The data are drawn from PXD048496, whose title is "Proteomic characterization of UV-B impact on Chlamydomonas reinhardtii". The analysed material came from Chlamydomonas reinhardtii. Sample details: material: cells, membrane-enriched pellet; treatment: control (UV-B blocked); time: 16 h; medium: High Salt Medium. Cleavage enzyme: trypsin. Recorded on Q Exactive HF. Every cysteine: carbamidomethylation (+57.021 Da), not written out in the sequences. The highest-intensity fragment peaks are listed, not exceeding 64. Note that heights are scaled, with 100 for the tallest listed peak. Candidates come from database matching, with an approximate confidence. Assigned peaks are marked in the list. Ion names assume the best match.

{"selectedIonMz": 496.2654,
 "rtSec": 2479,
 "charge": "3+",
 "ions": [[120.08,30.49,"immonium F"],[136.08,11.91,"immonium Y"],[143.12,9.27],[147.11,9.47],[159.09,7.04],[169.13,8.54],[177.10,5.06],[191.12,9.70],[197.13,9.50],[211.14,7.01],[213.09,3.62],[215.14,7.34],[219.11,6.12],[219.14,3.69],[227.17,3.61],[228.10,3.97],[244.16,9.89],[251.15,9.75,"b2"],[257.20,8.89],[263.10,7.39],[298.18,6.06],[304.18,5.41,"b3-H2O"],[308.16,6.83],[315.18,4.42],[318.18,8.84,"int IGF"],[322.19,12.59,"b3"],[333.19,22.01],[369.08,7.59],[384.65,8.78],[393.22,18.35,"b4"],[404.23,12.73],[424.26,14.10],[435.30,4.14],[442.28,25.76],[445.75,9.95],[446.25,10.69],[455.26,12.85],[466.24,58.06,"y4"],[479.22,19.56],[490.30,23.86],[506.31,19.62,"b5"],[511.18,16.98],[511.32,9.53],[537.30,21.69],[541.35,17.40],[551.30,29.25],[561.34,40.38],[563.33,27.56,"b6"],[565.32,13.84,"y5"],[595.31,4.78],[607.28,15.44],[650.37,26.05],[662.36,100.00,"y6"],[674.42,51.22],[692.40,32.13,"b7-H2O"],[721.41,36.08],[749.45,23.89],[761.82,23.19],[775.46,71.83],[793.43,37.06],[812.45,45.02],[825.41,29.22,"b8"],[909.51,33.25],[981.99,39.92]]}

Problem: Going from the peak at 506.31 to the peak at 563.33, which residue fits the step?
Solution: Peak-to-peak difference 57.02; matches glycine (G), residue mass 57.02.

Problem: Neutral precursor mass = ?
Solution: In daltons, 1485.774, from (m/z − 1.00728) × 3.

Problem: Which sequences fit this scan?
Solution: HLAAIGFDPVYGAR, 99%

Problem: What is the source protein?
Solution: Clp R domain-containing protein (CHLRE_02g090850v5, A0A2K3E193), residues 915 to 928.